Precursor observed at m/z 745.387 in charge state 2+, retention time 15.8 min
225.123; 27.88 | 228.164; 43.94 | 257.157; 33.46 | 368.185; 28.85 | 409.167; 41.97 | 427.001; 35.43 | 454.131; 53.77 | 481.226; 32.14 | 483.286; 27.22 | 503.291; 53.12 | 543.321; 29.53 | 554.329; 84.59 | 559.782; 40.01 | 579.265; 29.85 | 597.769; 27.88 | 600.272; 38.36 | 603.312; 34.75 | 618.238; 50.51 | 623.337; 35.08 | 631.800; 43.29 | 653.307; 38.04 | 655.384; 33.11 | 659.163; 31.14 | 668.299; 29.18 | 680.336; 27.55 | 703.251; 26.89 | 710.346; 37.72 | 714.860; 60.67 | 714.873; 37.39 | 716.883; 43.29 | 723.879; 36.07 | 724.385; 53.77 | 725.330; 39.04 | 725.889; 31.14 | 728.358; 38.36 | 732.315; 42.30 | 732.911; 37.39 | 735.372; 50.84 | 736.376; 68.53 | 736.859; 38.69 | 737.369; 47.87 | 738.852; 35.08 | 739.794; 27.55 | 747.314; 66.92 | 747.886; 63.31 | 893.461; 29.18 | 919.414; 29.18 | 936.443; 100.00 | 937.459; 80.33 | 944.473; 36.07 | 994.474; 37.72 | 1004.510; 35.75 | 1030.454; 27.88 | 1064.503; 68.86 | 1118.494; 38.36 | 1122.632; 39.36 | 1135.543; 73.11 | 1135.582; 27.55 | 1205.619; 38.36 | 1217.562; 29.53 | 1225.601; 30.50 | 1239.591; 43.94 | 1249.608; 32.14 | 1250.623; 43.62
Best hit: LQLAQSNMTKGQK(carb), probability 0.20 / LQLAQSNMTK(carb)GQK, probability 0.20
Positional isomers that this scan does not fully resolve.
Observed mass: 1488.759 Da
Ion assignments, taking the likeliest candidate: 225.123 b_2-NH3 | 368.185 y_6^2 | 503.291 y_4 | 554.329 b_5 | 623.337 b_6-H2O | 680.336 y_12-NH3^2 | 735.372 y_6 | 736.376 parent-H2O^2 | 736.859 parent-NH3^2 | 919.414 y_8-NH3 | 936.443 y_8 | 1064.503 y_9 | 1118.494 y_10-NH3 | 1135.543 y_10

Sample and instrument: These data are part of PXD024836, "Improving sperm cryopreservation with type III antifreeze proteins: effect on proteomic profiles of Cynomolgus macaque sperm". The sample: organism: Macaca fascicularis; material: sperm. The protease here was trypsin. The instrument in this experiment was timsTOF Pro.